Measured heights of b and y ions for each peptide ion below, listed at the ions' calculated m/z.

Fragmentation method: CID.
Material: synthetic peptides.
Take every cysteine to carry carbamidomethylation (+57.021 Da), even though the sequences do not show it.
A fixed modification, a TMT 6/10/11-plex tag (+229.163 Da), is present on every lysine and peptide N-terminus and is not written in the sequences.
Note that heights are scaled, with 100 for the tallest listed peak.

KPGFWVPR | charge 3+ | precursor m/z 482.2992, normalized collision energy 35
<pre>
[858.462, 52] "y7+"
[761.409, 6] "y6+"
[704.388, 5] "y5+"
[635.889, 10] "b7++"
[587.428, 100] "b1+"
[557.319, 11] "y4+"
[537.829, 47] "b5++"
[444.789, 18] "b4++"
[429.735, 22] "y7++"
[371.240, 11] "y3+"
[342.744, 3] "b2++"
[294.218, 68] "b1++"
[272.172, 9] "y2+"
[186.124, 1] "y3++"
[175.119, 6] "y1+"
</pre>

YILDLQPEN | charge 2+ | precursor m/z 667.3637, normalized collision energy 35
<pre>
[1201.667, 2] "b8+"
[975.571, 100] "b6+"
[847.513, 7] "b5+"
[734.429, 3] "b4+"
[715.326, 1] "y6+"
[619.402, 4] "b3+"
[600.299, 1] "y5+"
[506.318, 2] "b2+"
[487.215, 6] "y4+"
[359.156, 60] "y3+"
</pre>

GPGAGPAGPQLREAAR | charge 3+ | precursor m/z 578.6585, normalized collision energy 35
<pre>
[1132.631, 2] "b11+"
[1019.547, 3] "b10+"
[997.554, 1] "y9+"
[940.532, 2] "y8+"
[794.436, 32] "b8+"
[780.428, 100] "b15++"
[744.910, 40] "b14++"
[737.414, 28] "b7+"
[724.392, 74] "y15++"
[715.421, 8] "y6+"
[709.391, 58] "b13++"
[675.865, 9] "y14++"
[666.377, 2] "b6+"
[647.355, 7] "y13++"
[644.870, 16] "b12++"
[611.836, 16] "y12++"
[602.337, 2] "y5+"
[583.325, 3] "y11++"
[569.324, 54] "b5+"
[534.799, 3] "y10++"
[512.303, 19] "b4+"
[499.281, 8] "y9++"
[470.770, 7] "y8++"
[446.236, 11] "y4+"
[441.266, 10] "b3+"
[384.244, 1] "b2+"
[358.214, 3] "y6++"
[317.193, 19] "y3+"
[287.192, 13] "b1+"
[246.156, 2] "y2+"
[175.119, 10] "y1+"
</pre>

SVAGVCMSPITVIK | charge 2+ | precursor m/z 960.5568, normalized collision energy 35
<pre>
[1603.911, 10] "y13+"
[1544.838, 47] "b13+"
[1504.843, 38] "y12+"
[1433.806, 46] "y11+"
[1431.754, 21] "b12+"
[1376.784, 14] "y10+"
[1332.685, 18] "b11+"
[1277.716, 91] "y9+"
[1231.638, 25] "b10+"
[1118.554, 11] "b9+"
[1117.685, 29] "y8+"
[1021.501, 90] "b8+"
[986.645, 49] "y7+"
[934.469, 45] "b7+"
[899.613, 100] "y6+"
[803.428, 50] "b6+"
[802.560, 18] "y5+"
[717.406, 2] "y11++"
[689.476, 41] "y4+"
[688.896, 5] "y10++"
[643.398, 100] "b5+"
[588.428, 27] "y3+"
[559.346, 2] "y8++"
[544.329, 51] "b4+"
[489.360, 46] "y2+"
[487.308, 39] "b3+"
[416.271, 31] "b2+"
[376.276, 61] "y1+"
[317.202, 13] "b1+"
</pre>

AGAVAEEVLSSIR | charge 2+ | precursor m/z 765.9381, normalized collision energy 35
<pre>
[1356.757, 8] "b12+"
[1243.673, 3] "b11+"
[1230.669, 66] "y12+"
[1173.647, 15] "y11+"
[1156.641, 20] "b10+"
[1102.610, 50] "y10+"
[1069.609, 42] "b9+"
[1003.542, 88] "y9+"
[956.525, 56] "b8+"
[932.505, 29] "y8+"
[857.457, 100] "b7+"
[803.462, 54] "y7+"
[728.414, 64] "b6+"
[674.420, 65] "y6+"
[599.371, 46] "b5+"
[575.351, 17] "y5+"
[528.334, 76] "b4+"
[462.267, 19] "y4+"
[429.266, 100] "b3+"
[402.235, 4] "y7++"
[375.235, 7] "y3+"
[358.229, 35] "b2+"
[301.207, 28] "b1+"
[288.203, 5] "y2+"
</pre>

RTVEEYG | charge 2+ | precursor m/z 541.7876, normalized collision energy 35
<pre>
[844.473, 22] "b5+"
[715.430, 8] "b4+"
[697.304, 1] "y6+"
[586.387, 3] "b3+"
[504.272, 49] "b6++"
[497.188, 2] "y4+"
[487.319, 2] "b2+"
[422.740, 100] "b5++"
[386.271, 3] "b1+"
[368.145, 1] "y3+"
[358.219, 38] "b4++"
[239.103, 9] "y2+"
</pre>

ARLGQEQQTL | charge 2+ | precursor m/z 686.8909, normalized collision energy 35
<pre>
[1241.680, 1] "b9+"
[1140.632, 12] "b8+"
[1072.575, 7] "y9+"
[1012.574, 19] "b7+"
[916.473, 2] "y8+"
[884.515, 27] "b6+"
[755.473, 11] "b5+"
[746.368, 1] "y6+"
[627.414, 7] "b4+"
[621.344, 100] "b9++"
[570.393, 99] "b3+"
[506.790, 25] "b7++"
[489.267, 5] "y4+"
[457.308, 7] "b2+"
[442.761, 26] "b6++"
[378.240, 2] "b5++"
[361.208, 1] "y3+"
[301.207, 4] "b1+"
[233.150, 3] "y2+"
</pre>

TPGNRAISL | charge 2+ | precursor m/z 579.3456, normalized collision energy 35
<pre>
[939.557, 2] "b7+"
[827.473, 100] "y8+"
[730.421, 2] "y7+"
[599.335, 4] "b4+"
[559.356, 2] "y5+"
[513.798, 18] "b8++"
[485.292, 3] "b3+"
[470.282, 18] "b7++"
[414.240, 3] "y8++"
[413.740, 8] "b6++"
[378.222, 19] "b5++"
[332.218, 5] "y3+"
[331.218, 38] "b1+"
[219.134, 5] "y2+"
</pre>

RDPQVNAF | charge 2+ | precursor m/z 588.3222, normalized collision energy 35
<pre>
[1010.558, 2] "b7+"
[939.521, 5] "b6+"
[825.478, 9] "b5+"
[726.410, 7] "b4+"
[675.346, 62] "y6+"
[598.351, 2] "b3+"
[505.783, 41] "b7++"
[501.298, 100] "b2+"
[470.264, 92] "b6++"
[450.235, 3] "y4+"
[413.243, 16] "b5++"
[386.271, 8] "b1+"
[363.708, 12] "b4++"
[351.166, 2] "y3+"
[237.123, 2] "y2+"
</pre>